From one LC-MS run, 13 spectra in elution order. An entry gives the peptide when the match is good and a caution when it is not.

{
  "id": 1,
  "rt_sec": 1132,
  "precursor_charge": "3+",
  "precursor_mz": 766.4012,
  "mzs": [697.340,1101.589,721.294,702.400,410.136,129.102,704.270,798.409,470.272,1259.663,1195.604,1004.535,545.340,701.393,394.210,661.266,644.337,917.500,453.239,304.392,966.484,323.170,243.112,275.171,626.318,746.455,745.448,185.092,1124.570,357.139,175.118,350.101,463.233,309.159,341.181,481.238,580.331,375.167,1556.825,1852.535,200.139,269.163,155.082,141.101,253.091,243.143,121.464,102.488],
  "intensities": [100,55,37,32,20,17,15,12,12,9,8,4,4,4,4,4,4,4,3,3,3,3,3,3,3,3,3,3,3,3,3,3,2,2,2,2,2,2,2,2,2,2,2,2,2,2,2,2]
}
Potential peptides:
  KNQVSSPGPAASAPSGDSIGAAAKK isolated at M+1 - 99%
Modified residues: none; Elemental formula: C96H162N30O35; Share of listed intensity explained: 38%; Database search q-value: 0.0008
Fragment assignments:
1101.589 → y12
129.102 → y1-H2O
798.409 → b8
470.272 → b4
1259.663 → y14
1195.604 → b13
1004.535 → y11
545.340 → y6
394.210 → internal-PGPAA
644.337 → b6
917.500 → y10
453.239 → b4-NH3
966.484 → b10
323.170 → internal-PGPA
626.318 → b6-H2O
746.455 → y8 13C
745.448 → y8
1124.570 → b12
357.139 → internal-PSGD
481.238 → internal-PGPAAS
243.143 → b2

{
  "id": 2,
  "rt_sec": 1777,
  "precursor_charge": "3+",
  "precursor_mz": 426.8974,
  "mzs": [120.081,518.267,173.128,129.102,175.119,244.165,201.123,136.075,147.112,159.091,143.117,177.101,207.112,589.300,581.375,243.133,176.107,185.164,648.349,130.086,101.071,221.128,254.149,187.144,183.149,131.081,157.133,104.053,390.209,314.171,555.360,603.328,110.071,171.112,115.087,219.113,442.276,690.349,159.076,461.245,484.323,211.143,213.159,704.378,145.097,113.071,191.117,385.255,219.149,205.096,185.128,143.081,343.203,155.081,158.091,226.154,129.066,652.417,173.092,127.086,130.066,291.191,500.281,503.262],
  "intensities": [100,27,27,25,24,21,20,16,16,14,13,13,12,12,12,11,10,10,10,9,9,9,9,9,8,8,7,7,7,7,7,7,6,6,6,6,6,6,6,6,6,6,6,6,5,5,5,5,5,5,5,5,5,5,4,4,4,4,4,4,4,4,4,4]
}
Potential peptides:
  QIAEFTALGAEK isolated at M+1 - 40%
  LEHPRGAGAGTGR - 30%
More than one peptide fits the precursor and some of the fragments.
Fragment assignments, taking the likeliest candidate:
120.081 → immonium F
129.102 → y1-H2O
147.112 → y1
589.300 → b5
130.086 → y1-NH3
101.071 → a1
314.171 → internal-IAE
690.349 → b6
130.066 → y2-NH3++
500.281 → y5-NH3

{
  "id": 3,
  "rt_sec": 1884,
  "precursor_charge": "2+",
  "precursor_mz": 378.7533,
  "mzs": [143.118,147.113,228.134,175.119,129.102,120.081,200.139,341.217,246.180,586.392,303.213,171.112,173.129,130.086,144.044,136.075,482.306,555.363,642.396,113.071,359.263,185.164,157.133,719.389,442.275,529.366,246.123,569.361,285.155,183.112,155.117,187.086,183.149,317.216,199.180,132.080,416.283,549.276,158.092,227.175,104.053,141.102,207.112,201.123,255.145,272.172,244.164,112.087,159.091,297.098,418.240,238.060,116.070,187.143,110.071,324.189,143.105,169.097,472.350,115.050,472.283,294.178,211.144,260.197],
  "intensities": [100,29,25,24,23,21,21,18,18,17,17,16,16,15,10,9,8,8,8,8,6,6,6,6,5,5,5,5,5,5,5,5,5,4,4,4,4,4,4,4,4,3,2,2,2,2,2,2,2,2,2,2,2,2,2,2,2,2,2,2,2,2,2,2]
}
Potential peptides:
  [+43.0058]-ALGILVK - 85%
Modified residues: carbamylation on the N-terminus; Elemental formula: C35H65N9O9; Mass error: +2.0 ppm; Share of listed intensity explained: 27%; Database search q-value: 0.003
Fragment assignments:
147.113 → y1
228.134 → b2
129.102 → y1-H2O
200.139 → a2
246.180 → y2
130.086 → y1-NH3
359.263 → y3
529.366 → y5
285.155 → b3
472.350 → y4
115.050 → b1

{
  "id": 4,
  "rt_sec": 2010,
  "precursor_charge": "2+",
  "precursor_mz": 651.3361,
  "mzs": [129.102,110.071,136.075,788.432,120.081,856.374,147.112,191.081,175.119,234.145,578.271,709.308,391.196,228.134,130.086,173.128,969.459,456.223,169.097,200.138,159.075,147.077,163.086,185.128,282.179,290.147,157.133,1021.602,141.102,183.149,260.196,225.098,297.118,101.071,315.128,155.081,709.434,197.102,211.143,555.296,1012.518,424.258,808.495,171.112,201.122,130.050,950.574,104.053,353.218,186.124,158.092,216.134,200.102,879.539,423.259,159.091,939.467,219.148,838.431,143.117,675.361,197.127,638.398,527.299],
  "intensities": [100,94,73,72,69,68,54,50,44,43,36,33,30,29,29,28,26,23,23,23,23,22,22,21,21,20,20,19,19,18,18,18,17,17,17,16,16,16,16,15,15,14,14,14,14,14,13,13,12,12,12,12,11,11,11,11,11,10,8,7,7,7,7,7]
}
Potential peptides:
  [+43.0058]-FVSHPGVMAVSK - 90%
Modified residues: carbamylation on the N-terminus; Elemental formula: C58H92N16O16S; Mass error: -1.6 ppm; Share of listed intensity explained: 41%; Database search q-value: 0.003
Fragment assignments:
129.102 → y1-H2O
110.071 → immonium H
788.432 → y8
120.081 → immonium F
147.112 → y1
191.081 → b1
234.145 → y2
130.086 → y1-NH3
969.459 → b9
456.223 → internal-PGVMA
163.086 → a1
290.147 → b2
555.296 → internal-PGVMAV
1012.518 → y10
104.053 → immonium M
216.134 → y2-H2O

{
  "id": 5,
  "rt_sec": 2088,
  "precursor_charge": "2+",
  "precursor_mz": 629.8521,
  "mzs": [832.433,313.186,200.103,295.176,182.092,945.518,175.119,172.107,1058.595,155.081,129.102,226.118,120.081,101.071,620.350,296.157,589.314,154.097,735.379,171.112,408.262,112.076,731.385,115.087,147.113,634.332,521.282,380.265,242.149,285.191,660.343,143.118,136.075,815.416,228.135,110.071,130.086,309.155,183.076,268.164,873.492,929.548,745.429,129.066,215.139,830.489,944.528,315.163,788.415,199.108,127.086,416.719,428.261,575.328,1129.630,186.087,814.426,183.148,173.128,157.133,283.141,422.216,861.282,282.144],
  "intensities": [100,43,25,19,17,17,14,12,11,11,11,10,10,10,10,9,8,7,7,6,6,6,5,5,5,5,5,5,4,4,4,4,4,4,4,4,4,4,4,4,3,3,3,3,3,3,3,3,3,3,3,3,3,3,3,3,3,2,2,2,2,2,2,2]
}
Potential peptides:
  QALLPTTVQMR isolated at M+1 - 99%
Modified residues: none; Elemental formula: C54H96N16O16S; Share of listed intensity explained: 66%; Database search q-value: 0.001
Fragment assignments:
832.433 → y7
313.186 → b3
200.103 → b2
295.176 → b3-H2O
182.092 → b2-H2O
945.518 → y8
175.119 → y1
172.107 → a2
1058.595 → y9
101.071 → a1
620.350 → prec-H2O++
296.157 → b3-NH3
735.379 → y6
171.112 → internal-PT-CO
408.262 → b4-H2O
634.332 → y5
285.191 → a3
228.135 → internal-VQ
309.155 → y5-NH3++
183.076 → b2-NH3
199.108 → internal-PT
416.719 → y7++
1129.630 → y10
814.426 → y7-H2O

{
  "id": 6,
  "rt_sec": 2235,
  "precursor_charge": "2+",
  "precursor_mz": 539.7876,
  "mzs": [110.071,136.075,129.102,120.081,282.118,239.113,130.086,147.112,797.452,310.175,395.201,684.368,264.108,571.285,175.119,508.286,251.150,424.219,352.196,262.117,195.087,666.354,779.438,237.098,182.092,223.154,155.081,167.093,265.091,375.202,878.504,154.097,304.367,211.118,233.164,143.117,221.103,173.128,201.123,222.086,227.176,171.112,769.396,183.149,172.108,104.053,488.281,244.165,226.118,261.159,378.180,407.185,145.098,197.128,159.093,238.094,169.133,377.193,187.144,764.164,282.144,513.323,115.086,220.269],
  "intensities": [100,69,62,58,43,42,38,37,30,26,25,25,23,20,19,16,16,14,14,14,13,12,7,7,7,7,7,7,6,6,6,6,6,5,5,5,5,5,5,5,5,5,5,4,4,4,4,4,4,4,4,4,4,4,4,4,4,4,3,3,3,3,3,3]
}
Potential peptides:
  [+43.0058]-THLIFNYK - 85%
Modified residues: carbamylation on the N-terminus; Elemental formula: C51H75N13O13; Mass error: -0.1 ppm; Share of listed intensity explained: 71%; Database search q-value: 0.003
Fragment assignments:
110.071 → immonium H
136.075 → immonium Y
129.102 → y1-H2O
120.081 → immonium F
282.118 → b2
130.086 → y1-NH3
147.112 → y1
797.452 → y6
310.175 → y2
395.201 → b3
684.368 → y5
264.108 → b2-H2O
571.285 → y4
508.286 → b4
251.150 → internal-HL
424.219 → y3
262.117 → internal-FN
223.154 → internal-HL-CO
375.202 → internal-IFN
233.164 → internal-IF-CO
227.176 → internal-LI
769.396 → b6
261.159 → internal-IF
377.193 → b3-H2O

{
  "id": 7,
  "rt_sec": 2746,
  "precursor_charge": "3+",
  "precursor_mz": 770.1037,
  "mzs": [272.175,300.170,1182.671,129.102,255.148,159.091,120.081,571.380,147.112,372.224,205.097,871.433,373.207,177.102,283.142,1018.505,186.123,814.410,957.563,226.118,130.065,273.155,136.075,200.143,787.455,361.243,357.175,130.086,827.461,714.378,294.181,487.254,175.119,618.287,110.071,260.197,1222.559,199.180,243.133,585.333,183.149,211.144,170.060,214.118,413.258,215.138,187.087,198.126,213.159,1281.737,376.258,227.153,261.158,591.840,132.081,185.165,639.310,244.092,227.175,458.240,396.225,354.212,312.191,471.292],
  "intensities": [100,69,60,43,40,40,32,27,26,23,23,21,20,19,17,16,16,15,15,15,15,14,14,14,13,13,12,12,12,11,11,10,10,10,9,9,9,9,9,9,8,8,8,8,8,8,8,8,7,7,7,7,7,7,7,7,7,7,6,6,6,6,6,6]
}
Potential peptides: not identified

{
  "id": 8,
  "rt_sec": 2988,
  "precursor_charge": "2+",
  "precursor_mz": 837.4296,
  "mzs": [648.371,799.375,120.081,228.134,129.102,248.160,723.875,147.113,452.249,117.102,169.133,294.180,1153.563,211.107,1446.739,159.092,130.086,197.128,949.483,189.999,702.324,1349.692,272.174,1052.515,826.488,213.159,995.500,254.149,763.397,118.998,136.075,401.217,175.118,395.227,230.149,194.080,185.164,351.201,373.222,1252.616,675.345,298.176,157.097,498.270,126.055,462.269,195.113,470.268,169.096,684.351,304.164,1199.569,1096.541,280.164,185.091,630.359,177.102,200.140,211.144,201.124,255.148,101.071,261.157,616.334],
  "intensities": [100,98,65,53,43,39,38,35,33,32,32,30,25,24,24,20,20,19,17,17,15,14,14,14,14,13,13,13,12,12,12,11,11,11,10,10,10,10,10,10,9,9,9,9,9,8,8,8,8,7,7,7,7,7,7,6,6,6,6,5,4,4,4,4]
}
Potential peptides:
  VQPPVGFWDPVGFTK - 90%
Modified residues: none; Elemental formula: C82H116N18O20; Mass error: -10.0 ppm; Share of listed intensity explained: 67%; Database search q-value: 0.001
Fragment assignments:
648.371 → y6
120.081 → immonium F
228.134 → b2
129.102 → y1-H2O
248.160 → y2
723.875 → y13++
147.113 → y1
452.249 → y4
169.133 → internal-PV-CO
294.180 → internal-PPV
1153.563 → y10
211.107 → b2-NH3
1446.739 → y13
159.092 → immonium W
130.086 → y1-NH3
197.128 → internal-PV
949.483 → y8
702.324 → internal-PVGFWD
1349.692 → y12
254.149 → internal-PVG
763.397 → y7
401.217 → internal-PVGF
395.227 → y3
230.149 → y2-H2O
351.201 → internal-PPVG
675.345 → y12++
157.097 → internal-VG
498.270 → internal-PPVGF
195.113 → internal-PP
684.351 → internal-PPVGFW
304.164 → internal-VGF
1096.541 → y9
630.359 → y6-H2O
200.140 → a2
101.071 → immonium Q

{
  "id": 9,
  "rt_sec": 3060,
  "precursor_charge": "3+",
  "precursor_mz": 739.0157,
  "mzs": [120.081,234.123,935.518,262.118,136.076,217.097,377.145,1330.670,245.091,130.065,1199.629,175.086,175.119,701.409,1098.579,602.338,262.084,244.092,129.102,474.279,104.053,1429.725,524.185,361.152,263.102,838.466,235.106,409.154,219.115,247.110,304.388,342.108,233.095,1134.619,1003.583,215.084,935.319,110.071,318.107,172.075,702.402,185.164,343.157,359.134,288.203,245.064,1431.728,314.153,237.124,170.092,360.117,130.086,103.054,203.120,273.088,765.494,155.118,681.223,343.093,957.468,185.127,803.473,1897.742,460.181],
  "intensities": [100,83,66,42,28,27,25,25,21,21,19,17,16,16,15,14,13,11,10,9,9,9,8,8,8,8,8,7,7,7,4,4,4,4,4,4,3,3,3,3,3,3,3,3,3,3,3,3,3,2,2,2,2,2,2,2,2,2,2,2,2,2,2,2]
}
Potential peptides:
  NFDFNM[+15.9949]VMTYPHVQWLR isolated at M+1 - 98%
Modified residues: oxidation on M6; Elemental formula: C102H144N26O26S2; Share of listed intensity explained: 77%; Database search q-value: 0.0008
Fragment assignments:
120.081 → immonium F
234.123 → a2
935.518 → y7
262.118 → b2
136.076 → immonium Y
377.145 → b3
1330.670 → y10
245.091 → b2-NH3
1199.629 → y9
175.119 → y1
701.409 → y5
1098.579 → y8
602.338 → y4
262.084 → internal-NM[+15.9949]
474.279 → y3
104.053 → immonium M
1429.725 → y11
361.152 → internal-NM[+15.9949]V
263.102 → internal-FD
838.466 → y6
235.106 → internal-FD-CO
409.154 → internal-FNM[+15.9949]
219.115 → internal-M[+15.9949]V-CO
247.110 → internal-M[+15.9949]V
233.095 → internal-MT
215.084 → internal-MT-H2O
110.071 → immonium H
359.134 → b3-H2O
288.203 → y2
360.117 → b3-NH3

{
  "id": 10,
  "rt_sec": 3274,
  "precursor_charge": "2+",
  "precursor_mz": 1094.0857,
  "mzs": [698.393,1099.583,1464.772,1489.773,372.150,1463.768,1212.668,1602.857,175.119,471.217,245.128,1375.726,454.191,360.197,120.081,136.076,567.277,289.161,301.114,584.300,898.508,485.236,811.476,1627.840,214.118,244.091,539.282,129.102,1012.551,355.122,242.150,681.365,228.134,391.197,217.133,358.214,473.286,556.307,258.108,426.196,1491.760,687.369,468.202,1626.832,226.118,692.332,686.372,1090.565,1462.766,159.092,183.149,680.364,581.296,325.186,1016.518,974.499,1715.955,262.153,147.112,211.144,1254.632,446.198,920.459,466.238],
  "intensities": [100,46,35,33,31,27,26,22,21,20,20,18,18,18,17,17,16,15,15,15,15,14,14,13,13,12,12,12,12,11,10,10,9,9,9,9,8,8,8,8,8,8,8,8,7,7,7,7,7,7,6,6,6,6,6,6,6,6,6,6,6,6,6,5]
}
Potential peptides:
  VNEGAIINYISNSLPQLANR isolated at M+1 - 99%
Modified residues: none; Elemental formula: C95H156N28O31; Share of listed intensity explained: 66%; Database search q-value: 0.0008
Fragment assignments:
698.393 → y6
1099.583 → y10
1489.773 → y13
372.150 → internal-NEGA
1212.668 → y11
1602.857 → y14
175.119 → y1
471.217 → b5
1375.726 → y12
454.191 → b5-NH3
360.197 → y3
136.076 → immonium Y
567.277 → b6-NH3
289.161 → y2
301.114 → internal-NEG
584.300 → b6
898.508 → y8
811.476 → y7
214.118 → b2
244.091 → internal-NE
1012.551 → y9
242.150 → internal-QL
681.365 → y6-NH3
228.134 → internal-IN
391.197 → internal-INY
473.286 → y4
556.307 → a6
258.108 → internal-EGA
226.118 → internal-PQ
183.149 → internal-LP-CO
680.364 → b7-NH3
974.499 → b9
1715.955 → y15
211.144 → internal-LP

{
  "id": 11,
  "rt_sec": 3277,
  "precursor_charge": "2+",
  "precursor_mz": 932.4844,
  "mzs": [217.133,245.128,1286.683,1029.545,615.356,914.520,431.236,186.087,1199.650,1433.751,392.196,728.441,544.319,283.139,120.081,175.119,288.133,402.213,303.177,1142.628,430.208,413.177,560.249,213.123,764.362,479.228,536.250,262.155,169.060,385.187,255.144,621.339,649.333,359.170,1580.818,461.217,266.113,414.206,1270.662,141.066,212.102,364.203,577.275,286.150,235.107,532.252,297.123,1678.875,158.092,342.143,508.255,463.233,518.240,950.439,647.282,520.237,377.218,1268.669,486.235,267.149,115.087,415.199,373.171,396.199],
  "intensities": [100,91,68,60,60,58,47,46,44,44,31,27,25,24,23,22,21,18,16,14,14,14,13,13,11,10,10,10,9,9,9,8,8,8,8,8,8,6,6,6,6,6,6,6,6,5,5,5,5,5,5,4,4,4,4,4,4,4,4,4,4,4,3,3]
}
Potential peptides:
  ANPFFSGIDWIAIQQR isolated at M+1 - 98%
Modified residues: none; Elemental formula: C87H127N23O23; Share of listed intensity explained: 86%; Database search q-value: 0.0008
Fragment assignments:
217.133 → internal-PF-CO
245.128 → internal-PF
1286.683 → y11
1029.545 → y8
615.356 → y5
914.520 → y7
431.236 → y3
186.087 → b2
1199.650 → y10
1433.751 → y12
392.196 → internal-PFF
728.441 → y6
544.319 → y4
283.139 → b3
120.081 → immonium F
175.119 → y1
402.213 → a4
303.177 → y2
1142.628 → y9
430.208 → b4
413.177 → b4-NH3
560.249 → b5-NH3
479.228 → internal-PFFS
536.250 → internal-PFFSG
169.060 → b2-NH3
255.144 → a3
649.333 → internal-PFFSGI
359.170 → internal-NPF
1580.818 → y13
266.113 → b3-NH3
414.206 → y3-NH3
212.102 → internal-NP
577.275 → b5
286.150 → y2-NH3
235.107 → internal-FS
158.092 → a2
647.282 → b6-NH3
1268.669 → y11-H2O
486.235 → internal-DWIA
415.199 → internal-IDW
373.171 → internal-SGID

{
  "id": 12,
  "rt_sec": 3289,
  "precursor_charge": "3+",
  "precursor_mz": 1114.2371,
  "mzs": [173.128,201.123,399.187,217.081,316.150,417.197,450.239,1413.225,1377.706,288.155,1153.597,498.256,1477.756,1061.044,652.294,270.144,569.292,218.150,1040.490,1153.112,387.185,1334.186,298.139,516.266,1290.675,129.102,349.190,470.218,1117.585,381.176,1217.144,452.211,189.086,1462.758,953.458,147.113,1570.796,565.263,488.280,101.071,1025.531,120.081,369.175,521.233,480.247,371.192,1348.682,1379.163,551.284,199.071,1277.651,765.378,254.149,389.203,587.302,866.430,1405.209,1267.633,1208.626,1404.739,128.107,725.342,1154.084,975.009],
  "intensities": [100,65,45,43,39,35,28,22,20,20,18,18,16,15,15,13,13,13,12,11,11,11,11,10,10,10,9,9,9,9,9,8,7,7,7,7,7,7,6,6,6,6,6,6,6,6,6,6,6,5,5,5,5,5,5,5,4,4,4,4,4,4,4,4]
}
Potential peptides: no peptide assigned

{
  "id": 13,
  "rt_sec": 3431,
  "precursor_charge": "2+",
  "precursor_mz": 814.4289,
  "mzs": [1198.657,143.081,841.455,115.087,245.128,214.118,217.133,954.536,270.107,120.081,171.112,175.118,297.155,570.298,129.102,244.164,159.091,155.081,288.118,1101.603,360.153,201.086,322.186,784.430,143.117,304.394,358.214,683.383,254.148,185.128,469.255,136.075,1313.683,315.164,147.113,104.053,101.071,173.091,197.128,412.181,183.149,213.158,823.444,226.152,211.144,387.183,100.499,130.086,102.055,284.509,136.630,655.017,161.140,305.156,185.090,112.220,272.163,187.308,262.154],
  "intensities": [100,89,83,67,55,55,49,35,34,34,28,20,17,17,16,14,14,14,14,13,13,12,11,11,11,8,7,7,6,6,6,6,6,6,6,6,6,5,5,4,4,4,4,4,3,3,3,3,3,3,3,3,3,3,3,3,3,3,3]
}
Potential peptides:
  [+43.0058]-VATDPFIGTLTFFR - 85%
Modified residues: carbamylation on the N-terminus; Elemental formula: C77H114N18O21; Mass error: +1.6 ppm; Share of listed intensity explained: 84%; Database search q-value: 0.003
Fragment assignments:
1198.657 → y10
143.081 → b1
841.455 → y7
115.087 → a1
245.128 → internal-PF
214.118 → b2
217.133 → internal-PF-CO
954.536 → y8
270.107 → internal-ATD-H2O
120.081 → immonium F
171.112 → internal-IG
175.118 → y1
297.155 → b3-H2O
570.298 → y4
155.081 → internal-AT-H2O
288.118 → internal-ATD
1101.603 → y9
360.153 → internal-DPF
322.186 → y2
784.430 → y6
143.117 → internal-IG-CO
358.214 → internal-PFI
683.383 → y5
469.255 → y3
1313.683 → y11
315.164 → b3
173.091 → internal-AT
412.181 → b4-H2O
823.444 → y7-H2O
305.156 → y2-NH3

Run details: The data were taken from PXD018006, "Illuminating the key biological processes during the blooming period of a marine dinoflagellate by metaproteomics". Biological source: Prorocentrum donghaiense. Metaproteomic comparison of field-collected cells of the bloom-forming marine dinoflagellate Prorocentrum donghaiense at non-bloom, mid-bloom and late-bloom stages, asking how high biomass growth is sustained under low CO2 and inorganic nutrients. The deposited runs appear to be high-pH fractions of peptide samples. The sample: material: cells (field phytoplankton); setting: coastal sea, dinoflagellate bloom area; extract: tryptic peptides, high-pH reversed-phase fraction. The protein sample was treated with trypsin for digestion. Precursors were fragmented using HCD; instrument: Q Exactive HF.